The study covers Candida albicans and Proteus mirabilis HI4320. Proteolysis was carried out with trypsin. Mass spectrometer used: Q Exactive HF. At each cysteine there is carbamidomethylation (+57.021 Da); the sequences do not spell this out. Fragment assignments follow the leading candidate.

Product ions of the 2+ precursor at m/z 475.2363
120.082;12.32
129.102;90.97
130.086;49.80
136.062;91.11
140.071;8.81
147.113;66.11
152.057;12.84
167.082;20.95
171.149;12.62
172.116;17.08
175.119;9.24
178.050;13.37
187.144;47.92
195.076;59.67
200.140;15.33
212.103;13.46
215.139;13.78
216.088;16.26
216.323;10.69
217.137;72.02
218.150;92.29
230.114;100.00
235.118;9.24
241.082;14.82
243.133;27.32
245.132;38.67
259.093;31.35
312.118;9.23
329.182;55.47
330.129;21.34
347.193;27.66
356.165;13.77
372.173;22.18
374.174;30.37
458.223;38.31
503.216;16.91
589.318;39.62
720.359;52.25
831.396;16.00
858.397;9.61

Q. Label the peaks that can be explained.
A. 147.113 [y1 +K] | 218.150 [y2 +A] | 347.193 [y3 +E] | 589.318 [y5 +IE] | 720.359 [y6 +M] | 230.114 [b2 +TQ] | 129.102 [y1-H2O] | 130.086 [y1-NH3] | 200.140 [y2-H2O] | 329.182 [y3-H2O] | 458.223 [y4-H2O] | 831.396 [y7-NH3] | 212.103 [b2-H2O] | 215.139 [int(IE-CO)] | 217.137 [int(MI-CO)] | 241.082 [int(EE-H2O)] | 243.133 [int(IE)] | 245.132 [int(MI)] | 259.093 [int(EE)] | 312.118 [int(EEA-H2O)] | 330.129 [int(EEA)] | 356.165 [int(MIE-H2O)] | 374.174 [int(MIE)] | 503.216 [int(MIEE)]

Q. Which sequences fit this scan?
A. TQMIEEAK [0.99]

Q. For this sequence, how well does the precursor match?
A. Error in ppm: -0.6 (calculated m/z 475.2366).

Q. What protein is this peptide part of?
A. ATP synthase subunit b (atpF, B4F0E3, Proteus mirabilis), residues 84 to 91.

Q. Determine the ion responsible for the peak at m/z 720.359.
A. The m/z 720.359 peak is y6, meaning the last 6 residues (MIEEAK), charge 1+.

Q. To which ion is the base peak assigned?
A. That's b2 at m/z 230.114, in other words the first 2 residues (TQ), charge 1+.